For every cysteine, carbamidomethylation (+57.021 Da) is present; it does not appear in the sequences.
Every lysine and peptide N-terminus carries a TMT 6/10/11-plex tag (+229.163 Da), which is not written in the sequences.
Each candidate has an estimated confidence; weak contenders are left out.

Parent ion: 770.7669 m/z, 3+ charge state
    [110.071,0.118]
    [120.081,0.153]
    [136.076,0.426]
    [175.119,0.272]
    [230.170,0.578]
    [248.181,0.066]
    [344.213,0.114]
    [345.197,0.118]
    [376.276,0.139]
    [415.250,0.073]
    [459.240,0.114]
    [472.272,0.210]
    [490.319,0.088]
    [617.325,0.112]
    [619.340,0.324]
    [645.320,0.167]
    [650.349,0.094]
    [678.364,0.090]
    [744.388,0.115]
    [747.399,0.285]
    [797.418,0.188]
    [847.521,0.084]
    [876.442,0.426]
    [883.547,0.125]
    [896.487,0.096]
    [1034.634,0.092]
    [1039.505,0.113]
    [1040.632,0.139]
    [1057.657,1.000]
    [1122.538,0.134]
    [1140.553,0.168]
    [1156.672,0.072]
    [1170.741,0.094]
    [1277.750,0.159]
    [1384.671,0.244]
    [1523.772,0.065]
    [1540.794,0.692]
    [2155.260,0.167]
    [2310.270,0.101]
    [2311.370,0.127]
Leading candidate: NAGFQEYTIPITVKDR
Match probability: 0.99
Could also be: -
Precursor mass error: +0.1 ppm
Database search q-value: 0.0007
From protein: Desmocollin-3 (DSC3, Q14574)
Position in protein: 640-655
Order taken from the database: P10-I11, T12-D15
Fragment annotation: 175.119 y1, 847.521 y5, 1057.657 y7, 1170.741 y8, 344.213 b1, 415.250 b2, 472.272 b3, 619.340 b4, 747.399 b5, 876.442 b6, 1039.505 b7, 1140.553 b8, 1040.632 y7-NH3, 1122.538 b8-H2O, 883.547 int PITVKD, 120.081 immonium F, 136.076 immonium Y, 230.170 intact tag

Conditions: The sample is from Homo sapiens. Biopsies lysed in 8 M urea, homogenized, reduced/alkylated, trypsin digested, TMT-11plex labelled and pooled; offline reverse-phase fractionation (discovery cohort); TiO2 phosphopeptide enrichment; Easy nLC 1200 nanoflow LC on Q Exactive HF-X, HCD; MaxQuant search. The digesting enzyme was trypsin. Acquired on Q Exactive HF-X. Where isotope peaks gave a fragment's charge, it was converted to its singly charged m/z.